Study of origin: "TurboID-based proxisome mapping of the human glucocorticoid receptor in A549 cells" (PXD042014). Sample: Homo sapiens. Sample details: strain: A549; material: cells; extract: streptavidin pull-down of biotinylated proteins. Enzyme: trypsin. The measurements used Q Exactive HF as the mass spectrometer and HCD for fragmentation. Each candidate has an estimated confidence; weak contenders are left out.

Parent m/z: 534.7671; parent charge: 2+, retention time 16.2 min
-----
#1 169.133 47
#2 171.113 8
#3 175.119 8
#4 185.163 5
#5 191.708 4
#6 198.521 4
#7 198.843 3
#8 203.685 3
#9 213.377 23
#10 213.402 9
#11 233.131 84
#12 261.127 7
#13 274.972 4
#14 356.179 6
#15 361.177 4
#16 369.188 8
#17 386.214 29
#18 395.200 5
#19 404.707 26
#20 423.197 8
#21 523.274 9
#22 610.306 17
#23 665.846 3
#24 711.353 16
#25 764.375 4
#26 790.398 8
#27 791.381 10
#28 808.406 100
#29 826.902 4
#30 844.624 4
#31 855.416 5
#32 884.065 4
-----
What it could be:
* M[Oxidation]LPTSHPNR: 99%
Modified residues: oxidation on M1
Mass error: +1.3 ppm
Measured neutral mass: 1067.520 Da
Order taken from the database: M1-L2, P7-N8
Labelled peaks:
175.119	y1
233.131	a2
261.127	b2
356.179	y6^2
369.188	y3-NH3
386.214	y3
404.707	y7^2
423.197	int PTSH
523.274	y4
610.306	y5
711.353	y6
790.398	y7-H2O
791.381	y7-NH3
808.406	y7